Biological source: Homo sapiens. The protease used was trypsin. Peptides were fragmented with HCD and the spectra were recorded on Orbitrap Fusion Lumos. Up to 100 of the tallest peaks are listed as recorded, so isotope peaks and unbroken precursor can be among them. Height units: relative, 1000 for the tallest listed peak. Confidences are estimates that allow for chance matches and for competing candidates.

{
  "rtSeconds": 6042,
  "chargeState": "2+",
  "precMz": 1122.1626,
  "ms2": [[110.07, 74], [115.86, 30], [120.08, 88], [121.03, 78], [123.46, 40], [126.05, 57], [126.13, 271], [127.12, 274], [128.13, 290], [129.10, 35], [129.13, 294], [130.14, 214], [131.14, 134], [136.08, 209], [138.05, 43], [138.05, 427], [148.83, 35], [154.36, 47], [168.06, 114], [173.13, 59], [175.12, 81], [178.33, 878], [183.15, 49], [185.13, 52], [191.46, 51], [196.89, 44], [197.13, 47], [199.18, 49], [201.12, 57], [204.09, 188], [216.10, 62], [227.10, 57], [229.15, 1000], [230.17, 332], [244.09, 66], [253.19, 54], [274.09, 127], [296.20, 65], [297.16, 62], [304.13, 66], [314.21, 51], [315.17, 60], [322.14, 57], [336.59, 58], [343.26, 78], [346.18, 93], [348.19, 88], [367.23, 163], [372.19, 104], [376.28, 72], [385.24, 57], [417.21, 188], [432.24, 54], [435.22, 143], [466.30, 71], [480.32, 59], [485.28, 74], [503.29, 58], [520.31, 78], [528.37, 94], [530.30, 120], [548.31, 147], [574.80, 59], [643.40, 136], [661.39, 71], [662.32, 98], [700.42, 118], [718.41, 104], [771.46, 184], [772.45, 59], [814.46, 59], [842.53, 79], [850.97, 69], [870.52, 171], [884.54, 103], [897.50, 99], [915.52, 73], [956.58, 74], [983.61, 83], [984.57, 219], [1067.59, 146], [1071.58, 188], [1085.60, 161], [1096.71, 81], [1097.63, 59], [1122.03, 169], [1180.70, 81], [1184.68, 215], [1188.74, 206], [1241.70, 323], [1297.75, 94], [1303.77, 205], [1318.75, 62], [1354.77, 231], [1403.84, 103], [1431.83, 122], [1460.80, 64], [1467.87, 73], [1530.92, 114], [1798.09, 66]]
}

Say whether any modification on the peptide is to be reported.
Yes, the peptide has a TMT 6/10/11-plex tag on K9.

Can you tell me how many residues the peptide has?
The peptide has 19 residues.

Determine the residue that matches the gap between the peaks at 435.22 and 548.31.
The separation is 113.09, consistent with leucine or isoleucine (L/I) at residue mass 113.08.

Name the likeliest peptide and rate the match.
IAYSLLGLK(tmt)DQVNTVGIPI (0.99)

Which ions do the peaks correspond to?
reporter = 126.13, reporter = 127.12, reporter = 128.13, reporter = 129.13, reporter = 130.14, reporter = 131.14, Y immonium = 136.08, b2 = 185.13, y2 = 229.15, tag ion = 230.17, int SLL-H2O = 296.20, int VNT-H2O = 297.16, int AYS-H2O = 304.13, int SLL = 314.21, int VNT = 315.17, int AYS = 322.14, b3 = 348.19, int VGIP = 367.23, int NTVG = 372.19, b4-H2O = 417.21, b4 = 435.22, a5 = 520.31, int GLK(tmt) = 528.37, b5-H2O = 530.30, b5 = 548.31, b10-H2O^2 = 643.40, b6 = 661.39, int K(tmt)DQV = 700.42, b7 = 718.41, b13-NH3^2 = 814.46, b9 = 1188.74, b10 = 1303.77, a11 = 1403.84, b11 = 1431.83, b12 = 1530.92

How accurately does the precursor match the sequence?
Using the theoretical m/z of 1122.1643, one obtains an error of -1.5 ppm.

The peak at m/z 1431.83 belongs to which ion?
m/z 1431.83 corresponds to b11, i.e. the first 11 residues (IAYSLLGLKDQ), charge 1+.

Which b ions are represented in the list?
b2, b3, b4, b5, b6, b7, b9, b10, b11 and b12.

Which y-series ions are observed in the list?
y2.